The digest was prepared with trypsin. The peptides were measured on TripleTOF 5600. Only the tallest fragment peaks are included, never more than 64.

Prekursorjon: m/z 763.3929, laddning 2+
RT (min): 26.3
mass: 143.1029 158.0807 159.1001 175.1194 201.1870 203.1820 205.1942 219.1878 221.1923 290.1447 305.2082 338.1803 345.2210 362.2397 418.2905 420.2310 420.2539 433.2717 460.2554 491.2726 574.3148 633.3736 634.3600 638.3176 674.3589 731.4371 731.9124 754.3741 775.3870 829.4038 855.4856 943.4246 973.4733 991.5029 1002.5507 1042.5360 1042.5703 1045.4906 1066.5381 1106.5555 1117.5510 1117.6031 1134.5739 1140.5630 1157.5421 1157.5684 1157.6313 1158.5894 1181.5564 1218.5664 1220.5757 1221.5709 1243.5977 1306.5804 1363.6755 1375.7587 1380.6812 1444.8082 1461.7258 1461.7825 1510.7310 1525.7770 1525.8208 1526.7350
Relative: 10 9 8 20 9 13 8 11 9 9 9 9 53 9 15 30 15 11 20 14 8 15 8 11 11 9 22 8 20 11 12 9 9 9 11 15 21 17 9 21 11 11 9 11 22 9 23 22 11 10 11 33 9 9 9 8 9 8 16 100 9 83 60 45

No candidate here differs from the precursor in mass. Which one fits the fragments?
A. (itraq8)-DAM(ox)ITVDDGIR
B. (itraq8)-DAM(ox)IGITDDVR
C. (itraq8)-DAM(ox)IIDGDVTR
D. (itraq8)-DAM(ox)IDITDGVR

A

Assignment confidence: almost certain
Identified fragments: y1 +R 175.1194, y3 +GI 345.2210, y4 +D 460.2554, y6 +VD 674.3589, y7 +T 775.3870, y10 +AM(ox)I 1106.5555, b2 +(itraq8)-DA 491.2726, b3 +M(ox) 638.3176, b7 1066.5381, b8 +D 1181.5564, b3-CH4SO 574.3148, b9-H2O 1220.5757, prec 1525.7770